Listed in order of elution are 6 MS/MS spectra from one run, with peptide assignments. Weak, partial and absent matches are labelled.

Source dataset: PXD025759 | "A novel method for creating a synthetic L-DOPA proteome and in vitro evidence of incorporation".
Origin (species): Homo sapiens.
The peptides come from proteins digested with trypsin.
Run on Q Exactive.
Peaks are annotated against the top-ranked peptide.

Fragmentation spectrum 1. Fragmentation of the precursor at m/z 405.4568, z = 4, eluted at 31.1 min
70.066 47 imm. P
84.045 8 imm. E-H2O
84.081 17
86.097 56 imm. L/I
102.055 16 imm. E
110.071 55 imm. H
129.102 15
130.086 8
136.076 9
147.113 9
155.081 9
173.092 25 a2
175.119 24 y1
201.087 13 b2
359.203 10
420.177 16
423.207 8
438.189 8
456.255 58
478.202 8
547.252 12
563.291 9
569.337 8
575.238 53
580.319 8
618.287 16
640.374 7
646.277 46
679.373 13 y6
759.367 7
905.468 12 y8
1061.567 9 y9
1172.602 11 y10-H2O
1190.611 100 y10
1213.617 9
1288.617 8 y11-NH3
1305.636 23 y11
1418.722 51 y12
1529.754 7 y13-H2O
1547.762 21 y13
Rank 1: AELDERPEGGRPHR (confidence 99%)
Apparently also in the isolation window: HYHHALPPSR [z=3] - 359.203 = y3, 438.189 = b3, 456.255 = y4, 569.337 = y5, 640.374 = y6, 759.367 = b6

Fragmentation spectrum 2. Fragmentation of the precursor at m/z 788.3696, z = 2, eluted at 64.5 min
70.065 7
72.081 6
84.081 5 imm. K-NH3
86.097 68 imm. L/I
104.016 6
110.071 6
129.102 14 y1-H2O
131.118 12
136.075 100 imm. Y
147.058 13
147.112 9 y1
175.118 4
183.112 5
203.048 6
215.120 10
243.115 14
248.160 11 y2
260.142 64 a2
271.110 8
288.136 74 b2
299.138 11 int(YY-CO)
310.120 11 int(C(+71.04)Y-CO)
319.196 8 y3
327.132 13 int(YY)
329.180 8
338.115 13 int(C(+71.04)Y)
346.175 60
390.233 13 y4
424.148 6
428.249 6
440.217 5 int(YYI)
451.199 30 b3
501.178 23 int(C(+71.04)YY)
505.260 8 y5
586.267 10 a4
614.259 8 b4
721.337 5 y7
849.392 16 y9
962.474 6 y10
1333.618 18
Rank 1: LC(+71.04)YYIGATDDAATK (confidence 99%)

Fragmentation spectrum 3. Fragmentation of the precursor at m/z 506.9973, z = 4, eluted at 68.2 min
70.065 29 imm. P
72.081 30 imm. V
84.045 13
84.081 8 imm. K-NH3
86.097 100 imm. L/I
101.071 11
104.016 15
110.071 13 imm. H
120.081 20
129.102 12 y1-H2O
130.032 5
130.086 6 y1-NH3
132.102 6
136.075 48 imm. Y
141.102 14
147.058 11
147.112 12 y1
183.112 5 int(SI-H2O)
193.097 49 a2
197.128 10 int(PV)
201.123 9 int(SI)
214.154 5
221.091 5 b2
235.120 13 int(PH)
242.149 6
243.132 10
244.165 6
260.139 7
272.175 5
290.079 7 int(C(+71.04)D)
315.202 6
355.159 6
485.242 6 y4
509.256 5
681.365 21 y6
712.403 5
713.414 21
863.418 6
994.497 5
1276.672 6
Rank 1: GYPHLC(+71.04)SIC(+71.04)DLPVHSNK (confidence 90%)

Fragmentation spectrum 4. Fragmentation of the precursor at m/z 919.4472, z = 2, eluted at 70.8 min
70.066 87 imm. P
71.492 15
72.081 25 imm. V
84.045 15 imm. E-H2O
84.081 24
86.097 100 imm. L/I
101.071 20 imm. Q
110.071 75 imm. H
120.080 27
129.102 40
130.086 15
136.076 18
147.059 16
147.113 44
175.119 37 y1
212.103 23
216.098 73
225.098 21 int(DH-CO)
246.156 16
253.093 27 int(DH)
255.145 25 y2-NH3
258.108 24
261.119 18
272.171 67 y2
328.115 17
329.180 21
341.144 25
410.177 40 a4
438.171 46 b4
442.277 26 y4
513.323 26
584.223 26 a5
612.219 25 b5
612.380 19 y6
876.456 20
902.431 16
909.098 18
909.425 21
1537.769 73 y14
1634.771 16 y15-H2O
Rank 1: GQDHC(+71.04)GIESEVVAGIPR (confidence 99%)

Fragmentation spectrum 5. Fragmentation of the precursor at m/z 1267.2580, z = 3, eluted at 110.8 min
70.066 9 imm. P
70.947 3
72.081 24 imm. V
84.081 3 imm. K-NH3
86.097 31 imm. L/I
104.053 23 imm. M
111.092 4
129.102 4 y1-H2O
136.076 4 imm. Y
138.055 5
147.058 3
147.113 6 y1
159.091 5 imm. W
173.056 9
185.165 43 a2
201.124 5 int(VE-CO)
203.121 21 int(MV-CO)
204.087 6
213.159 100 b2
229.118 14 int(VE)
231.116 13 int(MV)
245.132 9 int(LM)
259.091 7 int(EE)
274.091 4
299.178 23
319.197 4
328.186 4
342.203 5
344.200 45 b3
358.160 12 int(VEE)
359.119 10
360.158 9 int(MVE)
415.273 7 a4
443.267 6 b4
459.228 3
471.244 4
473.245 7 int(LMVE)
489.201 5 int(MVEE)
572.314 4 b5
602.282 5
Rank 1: VLMVEEPSMNLEWLYGC(+71.04)PPPYHTFEEPVYMK (confidence 60%)

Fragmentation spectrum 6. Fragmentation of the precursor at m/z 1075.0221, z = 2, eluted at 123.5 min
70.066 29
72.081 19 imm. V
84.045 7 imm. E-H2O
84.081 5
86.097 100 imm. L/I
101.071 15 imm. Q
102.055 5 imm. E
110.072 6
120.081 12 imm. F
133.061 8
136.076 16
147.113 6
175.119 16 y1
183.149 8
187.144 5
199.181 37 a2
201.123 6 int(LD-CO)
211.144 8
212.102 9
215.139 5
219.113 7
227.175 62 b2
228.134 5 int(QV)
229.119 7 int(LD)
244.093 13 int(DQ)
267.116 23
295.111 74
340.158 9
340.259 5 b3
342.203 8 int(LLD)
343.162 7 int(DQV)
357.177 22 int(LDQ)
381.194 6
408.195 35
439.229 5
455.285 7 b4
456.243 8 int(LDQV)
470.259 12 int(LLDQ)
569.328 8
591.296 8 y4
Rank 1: ILLDQVEEAVADFDEC(+71.04)IR (confidence 90%)